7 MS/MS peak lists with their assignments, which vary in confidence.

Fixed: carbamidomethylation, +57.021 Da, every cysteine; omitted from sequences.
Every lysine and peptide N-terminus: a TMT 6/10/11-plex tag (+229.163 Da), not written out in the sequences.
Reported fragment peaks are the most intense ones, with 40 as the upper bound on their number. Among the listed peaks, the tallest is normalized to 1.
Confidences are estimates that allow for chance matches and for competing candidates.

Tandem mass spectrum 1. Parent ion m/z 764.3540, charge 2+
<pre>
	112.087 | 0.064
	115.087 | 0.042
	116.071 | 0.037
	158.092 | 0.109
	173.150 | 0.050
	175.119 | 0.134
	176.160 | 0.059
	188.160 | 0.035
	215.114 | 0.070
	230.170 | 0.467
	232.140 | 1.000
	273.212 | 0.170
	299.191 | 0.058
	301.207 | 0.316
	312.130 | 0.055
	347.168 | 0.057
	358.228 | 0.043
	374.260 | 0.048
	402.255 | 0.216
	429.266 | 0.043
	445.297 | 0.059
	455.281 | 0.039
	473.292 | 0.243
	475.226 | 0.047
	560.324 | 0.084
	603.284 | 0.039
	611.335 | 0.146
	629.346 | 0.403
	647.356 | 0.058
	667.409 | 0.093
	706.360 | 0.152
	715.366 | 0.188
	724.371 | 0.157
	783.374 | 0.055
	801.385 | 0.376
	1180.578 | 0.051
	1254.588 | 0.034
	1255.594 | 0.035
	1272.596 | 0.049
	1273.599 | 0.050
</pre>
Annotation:
175.119 y1 +R
232.140 y2 +G
347.168 y3 +D
475.226 y4 +Q
603.284 y5 +Q
801.385 y7 +PT
301.207 b1 +A
402.255 b2 +T
473.292 b3 +A
560.324 b4 +S
158.092 y1-NH3
215.114 y2-NH3
783.374 y7-H2O
455.281 b3-H2O
629.346 b5-H3PO4
273.212 a1
374.260 a2
445.297 a3
715.366 parent-H3PO4 2+
112.087 immonium R-NH3
230.170 intact tag
Peptide: ATASS(+79.97)PTQQDGR - 0.95

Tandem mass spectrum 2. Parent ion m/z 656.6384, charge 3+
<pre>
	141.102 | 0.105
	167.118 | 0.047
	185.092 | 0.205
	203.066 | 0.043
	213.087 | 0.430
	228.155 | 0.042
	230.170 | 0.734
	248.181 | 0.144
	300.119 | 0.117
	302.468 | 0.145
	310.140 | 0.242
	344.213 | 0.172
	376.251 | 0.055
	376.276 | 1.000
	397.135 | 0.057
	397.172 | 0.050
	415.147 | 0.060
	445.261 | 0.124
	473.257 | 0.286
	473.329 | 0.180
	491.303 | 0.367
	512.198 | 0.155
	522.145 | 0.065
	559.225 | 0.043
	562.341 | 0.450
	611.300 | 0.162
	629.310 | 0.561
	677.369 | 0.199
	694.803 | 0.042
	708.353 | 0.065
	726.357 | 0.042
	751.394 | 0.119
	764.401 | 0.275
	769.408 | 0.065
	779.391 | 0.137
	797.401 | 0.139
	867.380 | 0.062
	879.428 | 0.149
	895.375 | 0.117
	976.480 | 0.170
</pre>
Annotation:
376.276 y1 +K
491.303 y2 +D
562.341 y3 +A
677.369 y4 +D
764.401 y5 +S
879.428 y6 +D
976.480 y7 +P
344.213 b1 +N
473.257 b2 +E
895.375 b6
629.310 b4-H3PO4
726.357 b5-H3PO4
797.401 b6-H3PO4
445.261 a2
867.380 a6
185.092 int. PD-CO
203.066 int. DS
213.087 int. PD
300.119 int. PDS
310.140 int. PPD
397.172 int. PPDS
415.147 int. PDSD
512.198 int. PPDSD
230.170 intact tag
Peptide: NESS(+79.97)PAPPDSDADK - 0.70 or NES(+79.97)SPAPPDSDADK - 0.25
These differ only in where the modification sits.

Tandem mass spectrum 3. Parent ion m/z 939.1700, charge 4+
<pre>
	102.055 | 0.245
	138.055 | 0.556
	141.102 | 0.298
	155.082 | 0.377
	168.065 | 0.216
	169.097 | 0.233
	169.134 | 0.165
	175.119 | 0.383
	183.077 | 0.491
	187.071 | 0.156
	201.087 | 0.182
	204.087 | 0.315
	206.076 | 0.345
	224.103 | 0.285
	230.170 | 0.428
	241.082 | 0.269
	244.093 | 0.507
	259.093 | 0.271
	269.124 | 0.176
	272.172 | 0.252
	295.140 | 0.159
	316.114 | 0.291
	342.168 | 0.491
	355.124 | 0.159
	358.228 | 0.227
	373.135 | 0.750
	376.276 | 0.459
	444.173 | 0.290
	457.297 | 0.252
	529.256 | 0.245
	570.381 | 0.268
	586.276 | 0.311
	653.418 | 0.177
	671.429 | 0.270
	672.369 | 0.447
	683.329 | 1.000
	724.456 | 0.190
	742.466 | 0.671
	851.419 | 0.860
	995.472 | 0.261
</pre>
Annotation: nothing assigned
Peptide: no peptide assigned

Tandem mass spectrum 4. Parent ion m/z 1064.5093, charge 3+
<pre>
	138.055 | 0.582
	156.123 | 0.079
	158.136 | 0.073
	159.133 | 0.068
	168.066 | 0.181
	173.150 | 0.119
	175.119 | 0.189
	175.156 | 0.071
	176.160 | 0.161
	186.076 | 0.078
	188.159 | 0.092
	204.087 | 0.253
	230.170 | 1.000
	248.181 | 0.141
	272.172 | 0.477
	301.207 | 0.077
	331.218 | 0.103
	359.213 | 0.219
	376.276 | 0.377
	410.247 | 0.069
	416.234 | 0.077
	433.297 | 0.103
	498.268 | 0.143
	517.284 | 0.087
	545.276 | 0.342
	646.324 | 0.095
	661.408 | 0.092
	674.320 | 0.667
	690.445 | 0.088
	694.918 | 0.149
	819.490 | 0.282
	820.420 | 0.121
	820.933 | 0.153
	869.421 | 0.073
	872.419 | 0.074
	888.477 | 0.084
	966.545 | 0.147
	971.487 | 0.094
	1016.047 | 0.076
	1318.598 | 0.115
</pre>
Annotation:
376.276 y1 +K
690.445 y4 +SAR
819.490 y5 +E
410.247 y5 2+
694.918 y8 2+ +PKD
888.477 y11 2+ +EEE
359.213 b1 +E
416.234 b2 +G
545.276 b3 +E
674.320 b4 +E
872.419 b6 +PT
971.487 b7 +V
1318.598 b10-H3PO4
331.218 a1
517.284 a3
646.324 a4
230.170 intact tag
Peptide: EGEEPTVYS(+79.97)DEEEPKDESARK - 0.90

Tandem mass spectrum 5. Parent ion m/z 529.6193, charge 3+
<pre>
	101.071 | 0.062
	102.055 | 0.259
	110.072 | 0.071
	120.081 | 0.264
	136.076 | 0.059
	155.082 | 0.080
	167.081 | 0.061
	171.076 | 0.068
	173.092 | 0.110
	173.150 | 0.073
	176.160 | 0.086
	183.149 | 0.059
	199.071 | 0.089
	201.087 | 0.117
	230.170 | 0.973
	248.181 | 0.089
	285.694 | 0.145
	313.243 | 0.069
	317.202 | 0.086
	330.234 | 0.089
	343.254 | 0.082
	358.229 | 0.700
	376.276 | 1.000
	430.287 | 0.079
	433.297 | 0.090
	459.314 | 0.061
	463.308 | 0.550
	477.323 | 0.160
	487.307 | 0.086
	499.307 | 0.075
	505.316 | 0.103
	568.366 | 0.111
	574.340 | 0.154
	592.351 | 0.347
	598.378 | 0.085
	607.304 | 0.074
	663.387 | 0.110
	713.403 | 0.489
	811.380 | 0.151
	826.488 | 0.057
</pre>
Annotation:
376.276 y1 +K
463.308 y2 +S
592.351 y3 +E
663.387 y4 +A
317.202 b1 +S
430.287 b2 +I
811.380 b5 +S(+79.97)VD
574.340 y3-H2O
499.307 b3-H3PO4
598.378 b4-H3PO4
713.403 b5-H3PO4
826.488 b6-H3PO4
173.092 int. AE-CO
201.087 int. AE
102.055 immonium E
230.170 intact tag
Peptide: SIS(+79.97)VDLAESK - 0.99

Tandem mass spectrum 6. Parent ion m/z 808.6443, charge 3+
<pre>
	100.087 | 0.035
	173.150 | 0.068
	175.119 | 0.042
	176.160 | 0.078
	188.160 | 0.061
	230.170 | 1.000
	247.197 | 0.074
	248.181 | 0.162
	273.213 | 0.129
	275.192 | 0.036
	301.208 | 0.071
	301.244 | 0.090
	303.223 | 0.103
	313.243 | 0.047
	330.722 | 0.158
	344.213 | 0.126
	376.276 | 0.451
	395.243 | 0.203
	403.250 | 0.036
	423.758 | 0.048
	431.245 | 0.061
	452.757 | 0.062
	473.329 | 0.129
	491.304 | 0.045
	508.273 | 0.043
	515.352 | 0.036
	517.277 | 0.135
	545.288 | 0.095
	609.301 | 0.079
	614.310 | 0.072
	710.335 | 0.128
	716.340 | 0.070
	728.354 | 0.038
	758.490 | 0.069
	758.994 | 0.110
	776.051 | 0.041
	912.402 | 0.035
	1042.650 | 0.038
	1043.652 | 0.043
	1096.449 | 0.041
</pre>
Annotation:
376.276 y1 +K
330.722 y3 2+ +QR
395.243 y4 2+ +E
452.757 y5 2+ +D
517.277 y6 2+ +E
344.213 b1 +N
431.245 b2 +S
545.288 b3 +N
515.352 y2-NH3
508.273 y6-H2O 2+
609.301 y8-H3PO4 2+
614.310 b4-H3PO4
728.354 b5-H3PO4
403.250 a2
230.170 intact tag
Peptide: NSNS(+79.97)NS(+79.97)DS(+79.97)DEDEQRK with an M+1 precursor - 0.98

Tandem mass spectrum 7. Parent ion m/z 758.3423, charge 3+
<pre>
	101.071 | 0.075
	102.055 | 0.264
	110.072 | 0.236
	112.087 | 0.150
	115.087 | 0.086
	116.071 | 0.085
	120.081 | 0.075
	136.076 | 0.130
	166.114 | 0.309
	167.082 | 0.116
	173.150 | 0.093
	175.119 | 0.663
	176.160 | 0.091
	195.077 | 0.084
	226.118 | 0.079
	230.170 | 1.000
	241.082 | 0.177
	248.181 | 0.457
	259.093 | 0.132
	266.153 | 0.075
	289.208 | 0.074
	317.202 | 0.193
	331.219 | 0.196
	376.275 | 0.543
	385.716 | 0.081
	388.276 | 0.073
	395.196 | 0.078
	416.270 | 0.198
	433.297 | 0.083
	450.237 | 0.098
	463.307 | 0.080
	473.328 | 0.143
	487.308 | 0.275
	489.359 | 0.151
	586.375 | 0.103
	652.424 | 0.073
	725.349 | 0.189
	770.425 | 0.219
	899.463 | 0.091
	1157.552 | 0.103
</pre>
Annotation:
175.119 y1 +R
331.219 y2 +R
166.114 y2 2+
266.153 y4 2+ +AE
395.196 y6 2+ +EE
317.202 b1 +S
416.270 b2 +V
487.308 b3 +A
586.375 b4 +V
770.425 b6-H3PO4
899.463 b7-H3PO4
1157.552 b9-H3PO4
289.208 a1
388.276 a2
725.349 parent-H3PO4 3+
102.055 immonium E
112.087 immonium R-NH3
230.170 intact tag
Peptide: SVAVS(+79.97)DEEEVEEEAERR with an M+1 precursor - 0.99

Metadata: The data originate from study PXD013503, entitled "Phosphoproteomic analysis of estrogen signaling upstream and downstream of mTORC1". Organism(s): Homo sapiens. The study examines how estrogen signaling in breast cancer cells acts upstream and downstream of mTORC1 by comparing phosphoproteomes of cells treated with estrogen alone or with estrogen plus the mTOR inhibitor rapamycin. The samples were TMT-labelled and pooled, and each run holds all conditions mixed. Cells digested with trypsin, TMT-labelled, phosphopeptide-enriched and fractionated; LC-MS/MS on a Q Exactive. Acquisition instrument: Q Exactive.